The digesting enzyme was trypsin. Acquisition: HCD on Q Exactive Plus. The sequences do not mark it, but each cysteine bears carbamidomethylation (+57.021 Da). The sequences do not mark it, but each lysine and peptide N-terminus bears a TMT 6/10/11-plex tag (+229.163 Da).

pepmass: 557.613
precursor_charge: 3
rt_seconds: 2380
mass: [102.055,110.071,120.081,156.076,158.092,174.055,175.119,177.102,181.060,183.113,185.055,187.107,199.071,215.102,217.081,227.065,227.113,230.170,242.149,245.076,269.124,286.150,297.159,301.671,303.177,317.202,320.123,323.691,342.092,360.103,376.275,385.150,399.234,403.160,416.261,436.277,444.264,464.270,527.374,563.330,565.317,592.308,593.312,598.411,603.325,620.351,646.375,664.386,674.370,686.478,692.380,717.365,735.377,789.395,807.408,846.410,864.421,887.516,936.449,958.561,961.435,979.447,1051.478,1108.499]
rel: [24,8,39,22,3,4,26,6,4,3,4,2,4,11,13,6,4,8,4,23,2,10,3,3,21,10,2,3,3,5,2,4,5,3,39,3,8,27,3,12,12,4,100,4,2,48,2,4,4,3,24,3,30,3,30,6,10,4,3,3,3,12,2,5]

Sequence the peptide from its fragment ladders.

Precursor m/z 557.613, charge 3+, neutral mass 1669.817 Da.

y series from the C-terminal end, starting value H2O + H+ (19.018):
y1 175.119: +156.101 = R
y2 303.177: +128.058 = Q
y3 416.261: +113.084 = L/I
y4 563.330: +147.069 = F
y5 620.351: +57.021 = G
y6 735.377: +115.026 = D
y7 864.421: +129.044 = E
y8 979.447: +115.026 = D
The gap from the last y ion to the whole peptide (MH+) is 691.38, which corresponds to unidentified residues

Here is the b series, read from the N-terminus and starting from a proton (1.007):
b1 317.202: +316.195 = S with the terminal +229.16
b2 464.270: +147.068 = F
b3 593.312: +129.042 = E
b4 692.380: +99.068 = V
b5 807.408: +115.028 = D
b6 936.449: +129.041 = E
b7 1051.478: +115.029 = D
b8 1108.499: +57.021 = G

Peptide: SFEVDEDGFLQR | calculated mass: 1669.815 Da. Note that the steps do not separate L from I.

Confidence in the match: 99%
What each peak is: 102.055 imm. E, 120.081 imm. F, 158.092 y1-NH3, 175.119 y1, 187.107 VD-CO internal, 215.102 VD internal, 217.081 DE-CO internal, 227.065 DE-H2O internal, 230.170 tag ion, 242.149 LQ internal, 245.076 DE internal, 286.150 y2-NH3, 303.177 y2, 317.202 b1, 320.123 DGF internal, 342.092 DED-H2O internal, 360.103 DED internal, 399.234 y3-NH3, 416.261 y3, 436.277 a2, 464.270 b2, 563.330 y4, 565.317 a3, 593.312 b3, 603.325 y5-NH3, 620.351 y5, 664.386 a4, 674.370 b4-H2O, 692.380 b4, 717.365 y6-H2O, 735.377 y6, 789.395 b5-H2O, 807.408 b5, 846.410 y7-H2O, 864.421 y7, 936.449 b6, 961.435 y8-H2O, 979.447 y8, 1051.478 b7, 1108.499 b8